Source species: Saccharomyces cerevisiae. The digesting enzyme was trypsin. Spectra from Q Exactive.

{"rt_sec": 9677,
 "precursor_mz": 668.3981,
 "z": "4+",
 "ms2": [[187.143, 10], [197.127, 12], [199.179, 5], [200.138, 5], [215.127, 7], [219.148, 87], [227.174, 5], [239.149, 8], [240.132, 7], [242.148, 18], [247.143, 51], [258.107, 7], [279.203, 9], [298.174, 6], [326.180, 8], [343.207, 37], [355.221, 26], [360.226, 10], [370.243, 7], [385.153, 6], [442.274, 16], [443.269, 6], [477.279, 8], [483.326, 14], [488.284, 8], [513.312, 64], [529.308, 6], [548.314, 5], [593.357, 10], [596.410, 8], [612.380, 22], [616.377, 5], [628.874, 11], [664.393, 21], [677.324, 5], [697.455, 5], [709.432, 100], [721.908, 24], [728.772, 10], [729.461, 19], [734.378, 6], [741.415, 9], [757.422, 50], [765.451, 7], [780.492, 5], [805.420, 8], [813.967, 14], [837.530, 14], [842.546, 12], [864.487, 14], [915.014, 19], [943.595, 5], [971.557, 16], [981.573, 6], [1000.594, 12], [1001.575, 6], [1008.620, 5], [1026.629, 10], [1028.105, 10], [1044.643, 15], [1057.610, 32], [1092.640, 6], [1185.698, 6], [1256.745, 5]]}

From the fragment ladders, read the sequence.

With a charge of 4+, the precursor at m/z 668.3981 amounts to 2669.563 Da as a neutral molecule.

Reading from the C-terminal end, the y series starts at water plus a proton (19.018):
y? 343.207: +324.189 = an unread stretch
y? 442.274: +99.067 = V
y? 513.312: +71.038 = A
y? 612.380: +99.068 = V
y? 709.432: +97.052 = P
y? 837.530: +128.098 = K
y? 1000.594: +163.064 = Y
y? 1057.610: +57.016 = G
y? 1185.698: +128.088 = K
y? 1256.745: +71.047 = A
Gap from the last y ion to MH+: 1413.83 = an unread stretch

b series from the N-terminal end, starting value H+ (1.007):
b2 247.143: +246.136 = a gap that may be F + V (this step gives no order)
b3 360.226: +113.083 = L/I
b4 488.284: +128.058 = Q
b5 616.377: +128.093 = K
b6 729.461: +113.084 = L/I
b7 842.546: +113.085 = L/I
b8 943.595: +101.049 = T
b9 1044.643: +101.048 = T

Between the cleavages of b 1044.643 and y 1256.745, by the precursor mass: 370.19 = an unread stretch

What the steps support is {246.136}LQKLLTT{370.19}AKGYKPVAV{324.189}; they leave the rest open. L stands for leucine or isoleucine, which have the same mass.

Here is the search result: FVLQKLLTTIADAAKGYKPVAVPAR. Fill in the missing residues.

The gap of 246.136 is FV, calculated 246.137.
The gap of 370.19 is IADA, calculated 370.185.
The gap of 324.189 is PAR, calculated 324.191.
The peptide's calculated mass is 2669.563 Da.

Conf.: 99%
Fragment matches: 709.432 y7, 219.148 a2, 513.312 y5, 247.143 b2, 757.422 y15++, 343.207 y3, 1057.610 y10, 355.221 y7++, 721.908 y14++, 612.380 y6, 664.393 y13++, 915.014 y18++, 729.461 b6, 242.148 LQ internal, 442.274 y4, 971.557 y19++, 1044.643 b9, 864.487 y17++, 483.326 LQKL internal, 837.530 y8, 813.967 y16++, 842.546 b7, 1000.594 y9, 197.127 PV internal, 628.874 y12++, 1026.629 b9-H2O, 1028.105 y20++, 360.226 b3, 593.357 y11++, 488.284 b4, 326.180 y3-NH3, 477.279 KGYK internal, 258.107 ADA internal, 370.243 LQK internal, 529.308 y10++, 1185.698 y11, 981.573 b18++, 443.269 y13+++, 943.595 b8, 199.179 LL-CO internal, 616.377 b5, 227.174 LL internal, 200.138 AK internal, 1256.745 y12